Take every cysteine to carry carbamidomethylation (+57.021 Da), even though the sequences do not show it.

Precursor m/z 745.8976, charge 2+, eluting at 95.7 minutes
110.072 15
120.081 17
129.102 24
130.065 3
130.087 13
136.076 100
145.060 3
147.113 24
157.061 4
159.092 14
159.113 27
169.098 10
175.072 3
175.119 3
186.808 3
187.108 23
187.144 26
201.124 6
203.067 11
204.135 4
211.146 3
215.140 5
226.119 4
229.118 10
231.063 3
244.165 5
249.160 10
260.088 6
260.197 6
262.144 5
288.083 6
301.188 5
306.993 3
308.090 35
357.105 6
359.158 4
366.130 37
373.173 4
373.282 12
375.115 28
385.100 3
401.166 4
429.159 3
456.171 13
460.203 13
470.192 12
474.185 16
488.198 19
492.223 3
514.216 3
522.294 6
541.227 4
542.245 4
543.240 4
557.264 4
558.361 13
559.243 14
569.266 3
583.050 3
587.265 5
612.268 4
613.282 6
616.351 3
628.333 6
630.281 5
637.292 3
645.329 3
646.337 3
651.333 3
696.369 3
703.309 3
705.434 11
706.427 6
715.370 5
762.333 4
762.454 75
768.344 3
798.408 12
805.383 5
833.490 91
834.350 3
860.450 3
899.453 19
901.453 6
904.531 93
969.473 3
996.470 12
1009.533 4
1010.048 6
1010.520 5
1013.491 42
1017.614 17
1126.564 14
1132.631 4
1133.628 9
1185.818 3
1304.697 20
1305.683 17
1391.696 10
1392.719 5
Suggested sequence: VSGDDLAAGFGQLLK
Confidence: 99%
Chemical formula: C66H107N17O22; Explained intensity: 50%; Cleavages seen: 12 of 14; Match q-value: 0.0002; Protein match: Serine protease inhibitor, putative (IscW_ISCW005088, B7PH24); Position in protein: 392-406; Precursor neutral mass: 1489.781 Da; Order not shown by the fragments: G3-D4, G11-Q12
Labelled peaks: 120.081: immonium F; 129.102: y1-H2O; 130.087: y1-NH3; 145.060: int SG; 147.113: y1; 159.113: a2; 169.098: b2-H2O; 187.108: b2; 201.124: int DL-CO; 203.067: int DD-CO; 226.119: b3-H2O; 229.118: int DL; 231.063: int DD; 260.088: int SGD; 260.197: y2; 288.083: int GDD; 359.158: b4; 373.282: y3; 375.115: int SGDD; 401.166: int GDDL; 456.171: b5-H2O; 474.185: b5; 558.361: y5; 569.266: b6-H2O; 587.265: b6; 696.369: y14^2; 705.434: y6; 762.454: y7; 768.344: b9-H2O; 833.490: y8; 904.531: y9; 1017.614: y10; 1132.631: y11; 1304.697: y13; 1391.696: y14

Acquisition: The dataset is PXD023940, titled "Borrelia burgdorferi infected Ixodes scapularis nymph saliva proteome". Sample details: organism: Ixodes scapularis; material: saliva. The protease used was trypsin. The measurements were made on Q Exactive.